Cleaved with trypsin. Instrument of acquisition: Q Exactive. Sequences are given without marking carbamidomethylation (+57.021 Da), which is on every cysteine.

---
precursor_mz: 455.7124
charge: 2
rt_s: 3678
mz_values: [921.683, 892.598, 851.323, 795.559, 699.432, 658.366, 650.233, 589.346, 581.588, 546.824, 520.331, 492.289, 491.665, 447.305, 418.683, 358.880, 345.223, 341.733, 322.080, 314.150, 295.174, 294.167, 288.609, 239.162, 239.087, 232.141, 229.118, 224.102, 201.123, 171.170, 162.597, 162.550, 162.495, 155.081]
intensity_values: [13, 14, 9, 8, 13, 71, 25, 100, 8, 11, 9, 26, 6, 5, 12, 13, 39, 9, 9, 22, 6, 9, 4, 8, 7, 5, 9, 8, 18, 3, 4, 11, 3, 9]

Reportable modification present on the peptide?
Yes: phosphorylation on S3.

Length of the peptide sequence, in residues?
Peptide length = 8 residues.

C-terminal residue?
Arginine, written R.

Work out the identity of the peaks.
- 232.141: y2
- 345.223: y3
- 492.289: y4
- 589.346: y5
- 295.174: y5++
- 155.081: b2
- 322.080: b3
- 658.366: y6-H3PO4
- 418.683: y7-NH3++
- 224.102: b3-H3PO4

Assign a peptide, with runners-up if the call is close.
GPS(ph)PFLGR
Match probability: 99%

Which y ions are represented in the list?
y2, y3, y4 and y5.

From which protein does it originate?
Rho GTPase-activating protein 17 (LOC113046657, A0A6P6JTX4, Carassius auratus), residues 608 to 615.

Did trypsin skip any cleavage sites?
None.